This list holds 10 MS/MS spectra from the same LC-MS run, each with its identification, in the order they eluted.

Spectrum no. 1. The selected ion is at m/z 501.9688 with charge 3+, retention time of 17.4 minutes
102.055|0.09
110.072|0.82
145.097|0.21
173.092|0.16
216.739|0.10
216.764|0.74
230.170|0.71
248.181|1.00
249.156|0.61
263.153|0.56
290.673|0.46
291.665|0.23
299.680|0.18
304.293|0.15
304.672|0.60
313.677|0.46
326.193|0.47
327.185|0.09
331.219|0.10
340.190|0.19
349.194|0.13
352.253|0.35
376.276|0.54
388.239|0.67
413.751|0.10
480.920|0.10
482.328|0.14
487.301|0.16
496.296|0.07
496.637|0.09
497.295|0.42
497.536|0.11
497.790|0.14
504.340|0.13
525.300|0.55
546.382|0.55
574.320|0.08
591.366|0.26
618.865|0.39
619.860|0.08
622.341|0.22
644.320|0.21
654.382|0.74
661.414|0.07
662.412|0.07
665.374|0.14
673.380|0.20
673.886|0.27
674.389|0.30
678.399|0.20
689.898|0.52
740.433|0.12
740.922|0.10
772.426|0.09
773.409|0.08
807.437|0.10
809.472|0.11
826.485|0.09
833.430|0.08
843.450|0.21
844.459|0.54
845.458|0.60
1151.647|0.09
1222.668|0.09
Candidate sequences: {"(tmt)-RLPTESSQK(tmt)": 0.90}
Bond coverage: 5 of 8 | Neutral mass: 1502.885 Da
Peaks accounted for:
| m/z | ion |
|---|---|
| 376.276 | y1 |
| 504.340 | y2 |
| 591.366 | y3 |
| 678.399 | y4 |
| 807.437 | y5 |
| 826.485 | b5 |
| 413.751 | b5(2+) |
| 487.301 | y2-NH3 |
| 482.328 | b2-NH3 |
| 809.472 | b5-NH3 |
| 496.296 | parent-NH3(3+) |
| 102.055 | Imm-E |
| 230.170 | cleaved tag |

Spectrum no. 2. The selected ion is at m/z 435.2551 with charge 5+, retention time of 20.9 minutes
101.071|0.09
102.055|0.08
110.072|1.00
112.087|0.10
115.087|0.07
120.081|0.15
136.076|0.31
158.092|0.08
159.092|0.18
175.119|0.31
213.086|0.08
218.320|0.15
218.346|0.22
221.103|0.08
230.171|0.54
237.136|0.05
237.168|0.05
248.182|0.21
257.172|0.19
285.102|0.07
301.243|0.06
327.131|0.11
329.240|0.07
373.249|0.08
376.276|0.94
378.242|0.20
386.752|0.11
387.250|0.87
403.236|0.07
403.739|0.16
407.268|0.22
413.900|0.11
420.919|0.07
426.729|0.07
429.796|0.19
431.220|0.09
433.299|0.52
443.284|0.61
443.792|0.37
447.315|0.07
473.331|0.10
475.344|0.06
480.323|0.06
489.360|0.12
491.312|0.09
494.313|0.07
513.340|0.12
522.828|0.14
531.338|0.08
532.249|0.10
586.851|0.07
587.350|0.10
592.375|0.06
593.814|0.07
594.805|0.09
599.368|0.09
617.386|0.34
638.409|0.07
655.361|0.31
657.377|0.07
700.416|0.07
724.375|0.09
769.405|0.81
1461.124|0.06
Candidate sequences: {"(tmt)-K(tmt)GEITGQVHM(ox)PSGK(tmt)": 0.99}
Bond coverage: 8 of 13 | Neutral mass: 2171.239 Da
Peaks accounted for:
| m/z | ion |
|---|---|
| 376.276 | y1 |
| 433.299 | y2 |
| 617.386 | y4 |
| 387.250 | b3(2+) |
| 443.792 | b4(2+) |
| 494.313 | b5(2+) |
| 522.828 | b6(2+) |
| 586.851 | b7(2+) |
| 599.368 | y4-H2O |
| 700.416 | y5-CH4SO |
| 378.242 | b3-H2O(2+) |
| 101.071 | Imm-Q |
| 102.055 | Imm-E |
| 110.072 | Imm-H |
| 230.171 | cleaved tag |
| 587.350 | b7(2+) M+1 |

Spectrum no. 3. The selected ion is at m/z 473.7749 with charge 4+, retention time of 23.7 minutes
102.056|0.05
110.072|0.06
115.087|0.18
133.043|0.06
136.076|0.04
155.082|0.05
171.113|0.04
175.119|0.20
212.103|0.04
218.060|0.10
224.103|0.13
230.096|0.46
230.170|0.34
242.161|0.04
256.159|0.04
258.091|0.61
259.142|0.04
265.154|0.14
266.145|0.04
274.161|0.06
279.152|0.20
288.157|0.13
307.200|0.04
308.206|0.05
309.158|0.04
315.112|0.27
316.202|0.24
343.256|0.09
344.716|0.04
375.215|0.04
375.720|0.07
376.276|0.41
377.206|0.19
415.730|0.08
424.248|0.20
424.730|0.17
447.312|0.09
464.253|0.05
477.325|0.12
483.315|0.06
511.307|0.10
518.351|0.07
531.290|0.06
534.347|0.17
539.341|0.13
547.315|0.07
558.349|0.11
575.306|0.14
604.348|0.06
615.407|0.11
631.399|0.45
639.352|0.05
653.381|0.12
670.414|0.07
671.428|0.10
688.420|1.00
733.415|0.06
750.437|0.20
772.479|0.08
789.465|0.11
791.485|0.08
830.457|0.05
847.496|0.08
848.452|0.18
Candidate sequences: {"(tmt)-LM(ox)GEDEK(tmt)PAAK(tmt)": 0.90}
Bond coverage: 6 of 10 | Neutral mass: 1891.070 Da
Peaks accounted for:
| m/z | ion |
|---|---|
| 376.276 | y1 |
| 447.312 | y2 |
| 518.351 | y3 |
| 615.407 | y4 |
| 308.206 | y4(2+) |
| 343.256 | b1 |
| 547.315 | b3 |
| 639.352 | b7(2+) |
| 483.315 | b3-CH4SO |
| 102.056 | Imm-E |
| 230.170 | cleaved tag |
Probably co-isolated: (tmt)-AHQPYGAQAC(cam)VPC(cam)GPGTK(tmt) (5+), giving y2 477.325, y3 534.347, y4 631.399, y5 688.420, y6 848.452

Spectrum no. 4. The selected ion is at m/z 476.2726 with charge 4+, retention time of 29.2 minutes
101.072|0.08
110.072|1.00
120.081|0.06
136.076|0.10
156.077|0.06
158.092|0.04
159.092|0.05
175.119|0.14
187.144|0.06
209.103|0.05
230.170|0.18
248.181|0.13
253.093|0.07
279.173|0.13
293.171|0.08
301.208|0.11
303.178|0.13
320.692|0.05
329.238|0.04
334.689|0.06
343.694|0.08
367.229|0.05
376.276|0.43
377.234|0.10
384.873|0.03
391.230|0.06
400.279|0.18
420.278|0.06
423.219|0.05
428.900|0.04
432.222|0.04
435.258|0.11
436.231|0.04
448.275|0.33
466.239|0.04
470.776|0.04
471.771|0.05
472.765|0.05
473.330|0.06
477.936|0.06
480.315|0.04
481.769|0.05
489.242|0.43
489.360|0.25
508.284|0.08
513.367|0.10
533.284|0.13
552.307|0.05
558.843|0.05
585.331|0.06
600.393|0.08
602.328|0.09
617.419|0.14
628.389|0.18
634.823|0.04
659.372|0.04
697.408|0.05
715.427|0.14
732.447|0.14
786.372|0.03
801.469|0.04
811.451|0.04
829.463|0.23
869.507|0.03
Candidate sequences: {"(tmt)-AFHTLYAHDQLK(tmt)": 0.99}
Bond coverage: 11 of 11 | Neutral mass: 1901.061 Da
Peaks accounted for:
| m/z | ion |
|---|---|
| 376.276 | y1 |
| 489.360 | y2 |
| 617.419 | y3 |
| 732.447 | y4 |
| 869.507 | y5 |
| 435.258 | y5(2+) |
| 470.776 | y6(2+) |
| 552.307 | y7(2+) |
| 659.372 | y9(2+) |
| 301.208 | b1 |
| 448.275 | b2 |
| 585.331 | b3 |
| 293.171 | b3(2+) |
| 343.694 | b4(2+) |
| 481.769 | b6(2+) |
| 600.393 | y3-NH3 |
| 715.427 | y4-NH3 |
| 334.689 | b4-H2O(2+) |
| 391.230 | b5-H2O(2+) |
| 472.765 | b6-H2O(2+) |
| 508.284 | b7-H2O(2+) |
| 420.278 | a2 |
| 471.771 | parent-H2O(4+) |
| 209.103 | int(AH) |
| 253.093 | int(HD) |
| 101.072 | Imm-Q |
| 110.072 | Imm-H |
| 120.081 | Imm-F |
| 136.076 | Imm-Y |
| 230.170 | cleaved tag |

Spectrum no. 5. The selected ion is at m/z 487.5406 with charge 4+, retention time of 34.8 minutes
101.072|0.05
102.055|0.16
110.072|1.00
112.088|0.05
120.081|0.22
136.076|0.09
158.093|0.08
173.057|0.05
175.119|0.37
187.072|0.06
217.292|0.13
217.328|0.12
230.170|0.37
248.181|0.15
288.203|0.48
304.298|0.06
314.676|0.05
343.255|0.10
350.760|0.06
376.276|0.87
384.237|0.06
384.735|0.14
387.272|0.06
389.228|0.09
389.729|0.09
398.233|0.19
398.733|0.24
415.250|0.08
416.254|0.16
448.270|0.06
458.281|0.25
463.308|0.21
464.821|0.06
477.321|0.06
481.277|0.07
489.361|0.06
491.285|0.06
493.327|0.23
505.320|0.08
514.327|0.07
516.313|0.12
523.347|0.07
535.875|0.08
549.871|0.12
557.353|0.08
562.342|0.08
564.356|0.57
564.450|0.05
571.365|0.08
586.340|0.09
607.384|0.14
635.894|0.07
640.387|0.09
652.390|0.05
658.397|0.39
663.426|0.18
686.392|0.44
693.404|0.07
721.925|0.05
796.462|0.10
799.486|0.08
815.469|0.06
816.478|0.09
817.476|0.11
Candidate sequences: {"(tmt)-LK(tmt)VEGLDGDGEK(tmt)": 0.99}
Bond coverage: 10 of 11 | Neutral mass: 1946.133 Da
Peaks accounted for:
| m/z | ion |
|---|---|
| 376.276 | y1 |
| 505.320 | y2 |
| 562.342 | y3 |
| 343.255 | b1 |
| 350.760 | b2(2+) |
| 464.821 | b4(2+) |
| 493.327 | b5(2+) |
| 549.871 | b6(2+) |
| 607.384 | b7(2+) |
| 635.894 | b8(2+) |
| 693.404 | b9(2+) |
| 721.925 | b10(2+) |
| 102.055 | Imm-E |
| 230.170 | cleaved tag |
Probably co-isolated: (tmt)-IDLSHVTSK(tmt) (3+), giving b2 458.281, y2 463.308, y3 564.356, b3 571.365, b4 658.397, y4 663.426

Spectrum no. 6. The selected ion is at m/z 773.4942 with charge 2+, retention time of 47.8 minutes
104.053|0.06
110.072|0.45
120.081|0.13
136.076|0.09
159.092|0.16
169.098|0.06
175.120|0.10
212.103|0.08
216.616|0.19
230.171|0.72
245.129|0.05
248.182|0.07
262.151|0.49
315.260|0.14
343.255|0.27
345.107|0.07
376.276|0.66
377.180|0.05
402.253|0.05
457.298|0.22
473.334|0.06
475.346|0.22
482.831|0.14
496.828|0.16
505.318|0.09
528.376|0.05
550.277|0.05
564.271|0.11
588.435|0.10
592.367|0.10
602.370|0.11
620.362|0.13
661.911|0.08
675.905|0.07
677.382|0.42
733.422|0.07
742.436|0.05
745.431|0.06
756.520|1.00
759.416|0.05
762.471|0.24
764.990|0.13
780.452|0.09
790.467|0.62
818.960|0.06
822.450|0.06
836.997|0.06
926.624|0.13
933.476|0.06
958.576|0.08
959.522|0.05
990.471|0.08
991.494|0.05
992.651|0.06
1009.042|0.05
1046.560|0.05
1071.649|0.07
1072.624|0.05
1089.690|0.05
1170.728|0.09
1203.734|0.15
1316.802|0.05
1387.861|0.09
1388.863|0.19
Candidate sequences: {"(tmt)-LNYGIPAIVK(tmt)": 0.99}
Bond coverage: 8 of 9 | Neutral mass: 1544.974 Da
Peaks accounted for:
| m/z | ion |
|---|---|
| 376.276 | y1 |
| 475.346 | y2 |
| 588.435 | y3 |
| 756.520 | y5 |
| 926.624 | y7 |
| 1089.690 | y8 |
| 1203.734 | y9 |
| 602.370 | y9(2+) |
| 343.255 | b1 |
| 457.298 | b2 |
| 620.362 | b3 |
| 677.382 | b4 |
| 790.467 | b5 |
| 1071.649 | b8 |
| 315.260 | a1 |
| 592.367 | a3 |
| 762.471 | a5 |
| 169.098 | int(PA) |
| 136.076 | Imm-Y |
| 230.171 | cleaved tag |

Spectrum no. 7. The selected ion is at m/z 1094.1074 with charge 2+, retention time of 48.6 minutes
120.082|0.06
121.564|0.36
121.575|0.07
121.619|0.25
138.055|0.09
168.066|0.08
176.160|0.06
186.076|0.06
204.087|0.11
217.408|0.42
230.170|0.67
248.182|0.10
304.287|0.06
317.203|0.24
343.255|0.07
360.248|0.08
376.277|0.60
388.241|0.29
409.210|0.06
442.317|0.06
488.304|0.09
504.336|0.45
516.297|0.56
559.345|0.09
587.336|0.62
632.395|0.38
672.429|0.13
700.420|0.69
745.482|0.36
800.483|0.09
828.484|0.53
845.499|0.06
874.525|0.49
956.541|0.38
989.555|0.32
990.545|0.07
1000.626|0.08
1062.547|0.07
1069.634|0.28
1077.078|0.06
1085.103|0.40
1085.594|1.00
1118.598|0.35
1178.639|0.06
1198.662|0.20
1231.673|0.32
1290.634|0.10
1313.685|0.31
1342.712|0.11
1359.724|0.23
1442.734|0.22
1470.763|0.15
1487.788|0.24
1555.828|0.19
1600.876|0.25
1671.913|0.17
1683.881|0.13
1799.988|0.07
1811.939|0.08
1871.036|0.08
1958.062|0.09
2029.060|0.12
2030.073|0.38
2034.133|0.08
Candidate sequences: {"(tmt)-SAQALQQLEDELQQK(tmt)": 0.99}
Bond coverage: 14 of 14 | Neutral mass: 2186.200 Da
Peaks accounted for:
| m/z | ion |
|---|---|
| 376.277 | y1 |
| 504.336 | y2 |
| 632.395 | y3 |
| 745.482 | y4 |
| 874.525 | y5 |
| 989.555 | y6 |
| 1118.598 | y7 |
| 1231.673 | y8 |
| 1359.724 | y9 |
| 1487.788 | y10 |
| 1600.876 | y11 |
| 1671.913 | y12 |
| 1799.988 | y13 |
| 1871.036 | y14 |
| 317.203 | b1 |
| 388.241 | b2 |
| 516.297 | b3 |
| 587.336 | b4 |
| 700.420 | b5 |
| 828.484 | b6 |
| 956.541 | b7 |
| 1069.634 | b8 |
| 1198.662 | b9 |
| 1313.685 | b10 |
| 1442.734 | b11 |
| 1555.828 | b12 |
| 1683.881 | b13 |
| 1811.939 | b14 |
| 1342.712 | y9-NH3 |
| 1470.763 | y10-NH3 |
| 360.248 | a2 |
| 488.304 | a3 |
| 559.345 | a4 |
| 672.429 | a5 |
| 800.483 | a6 |
| 1085.103 | parent-H2O(2+) |
| 1085.594 | parent-NH3(2+) |
| 230.170 | cleaved tag |

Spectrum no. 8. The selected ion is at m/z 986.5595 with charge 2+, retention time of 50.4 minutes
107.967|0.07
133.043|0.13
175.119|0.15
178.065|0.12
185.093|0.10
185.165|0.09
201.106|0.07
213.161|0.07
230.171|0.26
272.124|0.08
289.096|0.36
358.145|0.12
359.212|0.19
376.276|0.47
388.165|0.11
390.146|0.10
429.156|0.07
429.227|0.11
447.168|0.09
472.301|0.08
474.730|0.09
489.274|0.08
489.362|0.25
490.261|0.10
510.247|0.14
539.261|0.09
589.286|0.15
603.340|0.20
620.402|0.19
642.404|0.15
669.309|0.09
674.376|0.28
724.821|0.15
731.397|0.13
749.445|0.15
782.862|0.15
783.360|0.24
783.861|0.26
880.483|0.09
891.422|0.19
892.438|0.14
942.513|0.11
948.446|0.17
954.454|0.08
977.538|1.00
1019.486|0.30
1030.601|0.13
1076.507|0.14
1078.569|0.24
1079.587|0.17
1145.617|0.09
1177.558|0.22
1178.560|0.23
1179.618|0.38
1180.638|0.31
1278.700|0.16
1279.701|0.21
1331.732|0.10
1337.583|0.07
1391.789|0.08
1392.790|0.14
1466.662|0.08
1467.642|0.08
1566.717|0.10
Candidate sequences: {"(tmt)-ELGLNADLFQPASLVR": 0.90}
Bond coverage: 6 of 15 | Neutral mass: 1971.104 Da
Peaks accounted for:
| m/z | ion |
|---|---|
| 175.119 | y1 |
| 1030.601 | y9 |
| 1145.617 | y10 |
| 359.212 | b1 |
| 472.301 | b2 |
| 642.404 | b4 |
| 942.513 | b7 |
| 977.538 | parent-H2O(2+) |
| 230.171 | cleaved tag |
Probably co-isolated: (tmt)-EMLAGC(cam)GAGTC(cam)QVIVTTPMEMLK(tmt) (3+), giving y1 376.276, y2 489.362, b3 603.340, y3 620.402, b4 674.376, b5 731.397, y4 749.445, y5 880.483, b7 948.446, b8 1019.486, b9 1076.507, b10 1177.558, y9 1278.700, b11 1337.583, y10 1391.789

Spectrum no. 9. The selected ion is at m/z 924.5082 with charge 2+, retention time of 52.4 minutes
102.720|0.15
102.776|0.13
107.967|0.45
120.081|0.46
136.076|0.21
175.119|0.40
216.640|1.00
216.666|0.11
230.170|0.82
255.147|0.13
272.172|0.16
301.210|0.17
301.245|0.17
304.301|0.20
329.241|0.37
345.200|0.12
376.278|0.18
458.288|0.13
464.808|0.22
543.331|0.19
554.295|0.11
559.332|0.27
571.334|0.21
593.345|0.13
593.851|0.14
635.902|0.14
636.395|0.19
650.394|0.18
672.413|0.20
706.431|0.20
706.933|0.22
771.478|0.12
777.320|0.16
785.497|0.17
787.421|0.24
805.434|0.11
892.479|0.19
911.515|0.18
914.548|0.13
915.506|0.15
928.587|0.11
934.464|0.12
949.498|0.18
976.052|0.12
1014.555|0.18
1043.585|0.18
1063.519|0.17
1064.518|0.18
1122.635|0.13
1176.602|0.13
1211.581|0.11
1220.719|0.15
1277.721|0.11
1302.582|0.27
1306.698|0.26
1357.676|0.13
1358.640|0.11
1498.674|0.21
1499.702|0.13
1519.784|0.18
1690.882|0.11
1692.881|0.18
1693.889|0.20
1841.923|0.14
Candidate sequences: {"(tmt)-VTELLEEFSPAVER": 0.90}
Bond coverage: 8 of 13 | Neutral mass: 1847.002 Da
Peaks accounted for:
| m/z | ion |
|---|---|
| 175.119 | y1 |
| 571.334 | y5 |
| 805.434 | y7 |
| 934.464 | y8 |
| 1063.519 | y9 |
| 1176.602 | y10 |
| 1519.784 | y13 |
| 329.241 | b1 |
| 559.332 | b3 |
| 672.413 | b4 |
| 785.497 | b5 |
| 914.548 | b6 |
| 1043.585 | b7 |
| 554.295 | y5-NH3 |
| 787.421 | y7-H2O |
| 301.245 | a1 |
| 915.506 | parent-H2O(2+) |
| 120.081 | Imm-F |
| 230.170 | cleaved tag |
| 1064.518 | y9 M+1 |

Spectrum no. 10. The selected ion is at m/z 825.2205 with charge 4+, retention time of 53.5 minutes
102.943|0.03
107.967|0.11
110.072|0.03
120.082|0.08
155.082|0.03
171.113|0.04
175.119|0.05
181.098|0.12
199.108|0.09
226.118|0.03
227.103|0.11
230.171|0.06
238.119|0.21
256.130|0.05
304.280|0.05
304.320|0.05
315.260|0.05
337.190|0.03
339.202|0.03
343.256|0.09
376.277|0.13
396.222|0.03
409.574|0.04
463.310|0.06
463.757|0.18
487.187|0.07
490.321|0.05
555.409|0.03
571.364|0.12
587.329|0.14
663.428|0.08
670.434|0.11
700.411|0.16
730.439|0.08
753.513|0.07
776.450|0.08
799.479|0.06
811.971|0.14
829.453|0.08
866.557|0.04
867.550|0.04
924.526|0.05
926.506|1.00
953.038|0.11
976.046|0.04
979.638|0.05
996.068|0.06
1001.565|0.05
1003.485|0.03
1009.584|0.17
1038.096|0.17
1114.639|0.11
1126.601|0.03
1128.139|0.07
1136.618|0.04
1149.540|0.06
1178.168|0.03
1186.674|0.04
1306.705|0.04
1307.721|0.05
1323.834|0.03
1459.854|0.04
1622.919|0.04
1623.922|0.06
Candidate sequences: {"(tmt)-ILDVPVLLTEHYPQGLGPTVPELGAQGVR": 0.99}
Bond coverage: 16 of 28 | Neutral mass: 3296.853 Da
Peaks accounted for:
| m/z | ion |
|---|---|
| 175.119 | y1 |
| 587.329 | y6 |
| 700.411 | y7 |
| 829.453 | y8 |
| 926.506 | y9 |
| 463.757 | y9(2+) |
| 343.256 | b1 |
| 571.364 | b3 |
| 670.434 | b4 |
| 866.557 | b6 |
| 979.638 | b7 |
| 730.439 | b11(2+) |
| 1622.919 | b12 |
| 811.971 | b12(2+) |
| 924.526 | b14(2+) |
| 953.038 | b15(2+) |
| 1009.584 | b16(2+) |
| 1038.096 | b17(2+) |
| 1186.674 | b20(2+) |
| 1128.139 | b19-H2O(2+) |
| 1178.168 | b20-NH3(2+) |
| 315.260 | a1 |
| 155.082 | int(GP) |
| 171.113 | int(GL) |
| 181.098 | int(PT-H2O) |
| 199.108 | int(PT) |
| 226.118 | int(PQ) |
| 227.103 | int(PE) |
| 238.119 | int(GPT-H2O) |
| 256.130 | int(GPT) |
| 396.222 | int(PQGL) |
| 110.072 | Imm-H |
| 230.171 | cleaved tag |
| 1623.922 | b12 M+1 |

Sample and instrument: In terms of species, the sample is from Rattus norvegicus. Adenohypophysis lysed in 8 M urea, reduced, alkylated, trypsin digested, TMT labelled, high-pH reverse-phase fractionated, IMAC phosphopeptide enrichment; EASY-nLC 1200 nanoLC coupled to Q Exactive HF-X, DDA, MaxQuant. Sample details: material: adenohypophysis; multiplexed conditions: negative control and GnRH (gonadorelin) treated. Digestion protease: trypsin. The method of fragmentation was HCD.